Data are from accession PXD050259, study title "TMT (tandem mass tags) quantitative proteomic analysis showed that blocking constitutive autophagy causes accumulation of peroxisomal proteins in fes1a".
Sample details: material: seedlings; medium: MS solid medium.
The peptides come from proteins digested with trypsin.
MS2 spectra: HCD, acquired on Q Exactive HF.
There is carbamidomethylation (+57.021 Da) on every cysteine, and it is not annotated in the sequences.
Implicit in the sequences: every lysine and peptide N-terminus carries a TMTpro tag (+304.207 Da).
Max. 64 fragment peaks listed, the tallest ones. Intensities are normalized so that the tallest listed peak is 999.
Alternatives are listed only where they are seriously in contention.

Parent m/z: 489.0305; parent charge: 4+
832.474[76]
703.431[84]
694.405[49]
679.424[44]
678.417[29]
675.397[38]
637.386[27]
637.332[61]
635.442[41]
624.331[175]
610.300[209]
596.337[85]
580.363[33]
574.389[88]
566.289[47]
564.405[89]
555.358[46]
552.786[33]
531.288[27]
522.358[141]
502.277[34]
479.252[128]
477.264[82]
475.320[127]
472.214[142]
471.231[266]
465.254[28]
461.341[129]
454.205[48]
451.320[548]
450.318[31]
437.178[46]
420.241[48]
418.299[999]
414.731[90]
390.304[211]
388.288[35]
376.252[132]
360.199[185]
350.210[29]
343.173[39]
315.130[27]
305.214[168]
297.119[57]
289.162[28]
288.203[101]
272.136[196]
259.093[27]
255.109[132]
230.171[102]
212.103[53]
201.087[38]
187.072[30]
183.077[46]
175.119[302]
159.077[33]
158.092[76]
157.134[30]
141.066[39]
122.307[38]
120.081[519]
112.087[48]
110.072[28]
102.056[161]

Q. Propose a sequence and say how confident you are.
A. IHSGEEFDVALK
Match confidence: very high

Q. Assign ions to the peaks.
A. 102.056 E immonium, 110.072 H immonium, 120.081 F immonium, 159.077 internal-GE-CO, 187.072 internal-GE, 259.093 internal-EE, 305.214 cleaved tag, 350.210 b4++, 390.304 a1+, 414.731 b5++, 418.299 b1+, 451.320 y1+, 479.252 b6++, 552.786 b7++, 555.358 b2+, 564.405 y2+, 610.300 b8++, 635.442 y3+

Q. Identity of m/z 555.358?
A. m/z 555.358 is due to b2+, that is, the first 2 residues (IH), charge 1+.

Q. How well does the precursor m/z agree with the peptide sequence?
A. theoretical_mz=489.0289; error=+3.3 ppm.